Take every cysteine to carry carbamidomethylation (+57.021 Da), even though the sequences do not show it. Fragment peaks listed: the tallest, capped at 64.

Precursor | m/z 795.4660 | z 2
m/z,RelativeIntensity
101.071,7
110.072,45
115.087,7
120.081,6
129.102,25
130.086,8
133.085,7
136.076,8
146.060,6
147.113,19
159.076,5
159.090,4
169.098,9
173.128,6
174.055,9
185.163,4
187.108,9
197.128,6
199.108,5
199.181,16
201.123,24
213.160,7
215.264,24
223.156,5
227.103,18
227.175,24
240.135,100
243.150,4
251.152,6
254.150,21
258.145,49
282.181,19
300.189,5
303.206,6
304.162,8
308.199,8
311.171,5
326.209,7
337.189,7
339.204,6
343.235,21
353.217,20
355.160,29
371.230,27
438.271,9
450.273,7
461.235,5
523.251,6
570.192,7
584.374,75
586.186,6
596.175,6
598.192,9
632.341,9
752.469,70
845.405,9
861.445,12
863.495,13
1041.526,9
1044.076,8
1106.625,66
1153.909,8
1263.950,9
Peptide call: ASVLLPEQPAPALGVK, high, 99%
Elemental formula: C73H124N18O21
Calculated monoisotopic mass: 1588.9188 Da
Intensity explained: 69%
Bond coverage: 8 of 15
Source protein: Transducin beta-like protein 3 (Tbl3, Q8C4J7)
Location: 241-256
Peptide ends: one end was not made by the enzyme
Residues the ladder does not order: A1-S2, P6-Q8, P9-A10, P11-L13, G14-V15
Peaks accounted for:
101.071	immonium Q
129.102	y1-18
130.086	y1-17
147.113	y1
159.076	b2
169.098	int(PA)
185.163	int(VL-28)
187.108	int(SV)
199.108	int(PE-28)
199.181	int(LL-28)
213.160	int(VL)
227.103	int(PE)
227.175	int(LL)
240.135	b3-18
258.145	b3
282.181	int(PAL)
300.189	int(SVL)
303.206	y3
337.189	int(PAPA)
339.204	int(PALG)
343.235	a4
353.217	b4-18
355.160	int(PEQ)
371.230	b4
438.271	int(PALGV)
450.273	int(PAPAL)
523.251	int(PEQPA)
584.374	y6
752.469	y8
863.495	y9-17
1106.625	y11

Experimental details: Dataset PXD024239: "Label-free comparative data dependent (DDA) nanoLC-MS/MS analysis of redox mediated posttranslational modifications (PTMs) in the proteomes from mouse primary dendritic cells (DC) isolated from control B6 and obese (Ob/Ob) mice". The material is from Mus musculus. The proteins were cleaved with trypsin. Data were collected on Q Exactive HF.